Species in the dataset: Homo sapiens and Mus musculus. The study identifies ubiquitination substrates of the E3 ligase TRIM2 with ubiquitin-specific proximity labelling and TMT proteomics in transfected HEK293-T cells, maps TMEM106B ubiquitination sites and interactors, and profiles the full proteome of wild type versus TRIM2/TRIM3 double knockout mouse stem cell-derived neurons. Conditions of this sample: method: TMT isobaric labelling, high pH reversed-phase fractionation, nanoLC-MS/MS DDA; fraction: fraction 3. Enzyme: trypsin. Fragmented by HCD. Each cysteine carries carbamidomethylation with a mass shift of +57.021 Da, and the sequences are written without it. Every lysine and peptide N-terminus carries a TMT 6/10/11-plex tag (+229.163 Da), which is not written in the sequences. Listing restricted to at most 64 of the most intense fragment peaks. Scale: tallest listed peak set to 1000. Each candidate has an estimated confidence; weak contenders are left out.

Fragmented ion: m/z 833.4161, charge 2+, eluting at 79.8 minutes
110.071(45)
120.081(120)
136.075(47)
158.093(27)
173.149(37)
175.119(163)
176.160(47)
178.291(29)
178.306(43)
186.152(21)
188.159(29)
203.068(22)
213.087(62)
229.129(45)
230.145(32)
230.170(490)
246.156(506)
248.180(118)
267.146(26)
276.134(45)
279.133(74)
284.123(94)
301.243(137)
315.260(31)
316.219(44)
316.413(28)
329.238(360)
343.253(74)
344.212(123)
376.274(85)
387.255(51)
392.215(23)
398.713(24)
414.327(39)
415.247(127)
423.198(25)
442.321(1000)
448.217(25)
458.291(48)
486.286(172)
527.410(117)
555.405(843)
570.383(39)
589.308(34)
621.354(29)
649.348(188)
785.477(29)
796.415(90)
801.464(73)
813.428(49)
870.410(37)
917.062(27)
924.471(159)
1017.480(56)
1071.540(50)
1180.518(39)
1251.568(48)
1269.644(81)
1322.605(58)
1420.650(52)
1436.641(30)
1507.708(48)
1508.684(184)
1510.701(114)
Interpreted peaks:
m/z 175.119: y1
m/z 246.156: y2
m/z 448.217: y4
m/z 870.410: y7
m/z 1017.480: y8
m/z 1251.568: y10
m/z 1322.605: y11
m/z 344.212: b1
m/z 415.247: b2
m/z 486.286: b3
m/z 649.348: b4
m/z 796.415: b5
m/z 924.471: b6
m/z 1071.540: b7
m/z 1420.650: b10
m/z 158.093: y1-NH3
m/z 229.129: y2-NH3
m/z 316.219: a1
m/z 387.255: a2
m/z 458.291: a3
m/z 621.354: a4
m/z 423.198: int. FQF
m/z 120.081: imm(F)
m/z 136.075: imm(Y)
m/z 230.170: intact tag
Likeliest peptide: NAAYFQFFSDAR - 0.99
Formula: C75[13C]4H109N18[15N]O21; Calculated mass: 1664.8150 Da; Mass error: +1.6 ppm; Share of listed intensity explained: 40%; Cleavages seen: 10 of 11; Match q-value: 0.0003; Measured neutral mass: 1664.818 Da; Specificity: one end was not made by the enzyme; Residues whose order the peaks leave open: S9-D10